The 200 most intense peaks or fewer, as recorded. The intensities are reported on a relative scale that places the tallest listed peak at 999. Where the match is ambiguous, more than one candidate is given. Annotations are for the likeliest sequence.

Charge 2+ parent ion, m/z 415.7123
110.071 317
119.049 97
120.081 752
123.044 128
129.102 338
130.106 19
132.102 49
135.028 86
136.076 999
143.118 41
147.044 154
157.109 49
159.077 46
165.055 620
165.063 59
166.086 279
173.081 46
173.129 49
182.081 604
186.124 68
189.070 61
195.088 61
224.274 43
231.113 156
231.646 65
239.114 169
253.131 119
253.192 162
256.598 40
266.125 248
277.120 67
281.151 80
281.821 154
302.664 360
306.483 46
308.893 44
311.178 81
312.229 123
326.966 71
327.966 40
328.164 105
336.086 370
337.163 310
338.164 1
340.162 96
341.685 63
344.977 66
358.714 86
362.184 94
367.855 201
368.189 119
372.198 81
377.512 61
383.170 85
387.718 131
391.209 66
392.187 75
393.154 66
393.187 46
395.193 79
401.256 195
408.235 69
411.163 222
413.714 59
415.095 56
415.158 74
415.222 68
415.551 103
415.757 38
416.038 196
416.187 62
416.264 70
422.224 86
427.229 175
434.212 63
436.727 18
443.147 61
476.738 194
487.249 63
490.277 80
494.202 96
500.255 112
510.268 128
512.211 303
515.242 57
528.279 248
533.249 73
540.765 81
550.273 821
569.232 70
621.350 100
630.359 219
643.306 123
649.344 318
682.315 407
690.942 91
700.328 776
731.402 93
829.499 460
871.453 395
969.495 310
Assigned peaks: y1 +Y 182.081; y2 +V 281.151; y3 +N 395.193; b3 +AGH 266.125; b4 +A 337.163; b6 +VN 550.273; b7 +V 649.344; b6-NH3 533.249; a7 621.350; immonium H 110.071; immonium Y 136.076; b4 M+1 338.164
First choice: AGHAVNVY
Assignment confidence: 95%
Mods: none
Formula: C37H55N11O11
Calculated mass: 829.4083 Da
Precursor mass error: +2.2 ppm
Intensity explained: 24%
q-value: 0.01
Source protein: Dual oxidase 2 (DUOX2, Q9NRD8)
Position in protein: 1143-1150
Neutral mass: 829.410 Da
Residues whose order the peaks leave open: A1-H3

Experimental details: Sample species: Homo sapiens. Sample details: material: primary tumor tissue (colon); clinical group: colorectal adenocarcinoma; extract: HLA class I peptides (W6/32 immunoprecipitation). Protease: none. The data come from Orbitrap Ascend.